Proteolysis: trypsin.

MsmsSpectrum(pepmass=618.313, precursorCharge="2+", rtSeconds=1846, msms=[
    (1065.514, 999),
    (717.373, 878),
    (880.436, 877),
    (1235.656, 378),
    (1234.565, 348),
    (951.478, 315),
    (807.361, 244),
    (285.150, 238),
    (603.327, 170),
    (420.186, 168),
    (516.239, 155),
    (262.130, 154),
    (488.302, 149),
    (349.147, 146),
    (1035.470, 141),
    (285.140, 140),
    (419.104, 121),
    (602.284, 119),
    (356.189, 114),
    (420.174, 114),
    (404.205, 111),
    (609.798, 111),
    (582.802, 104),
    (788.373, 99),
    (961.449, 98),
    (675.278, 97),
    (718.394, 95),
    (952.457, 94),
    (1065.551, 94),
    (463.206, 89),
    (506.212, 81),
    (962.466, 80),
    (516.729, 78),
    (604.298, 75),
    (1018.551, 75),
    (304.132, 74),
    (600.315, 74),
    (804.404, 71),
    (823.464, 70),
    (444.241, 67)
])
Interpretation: AVNAYNDLIDK
ID confidence: 0.70
Alternative assignments: AVNAYNDLLDK (0.25)
Observed mass: 1234.611 Da
Peak labels under the best match: 285.150 (b3), 349.147 (internal-NAY), 356.189 (b4), 488.302 (y4), 582.802 (y10^2), 603.327 (y5), 609.798 (precursor-NH3^2), 717.373 (y6), 880.436 (y7), 951.478 (y8), 1065.514 (y9)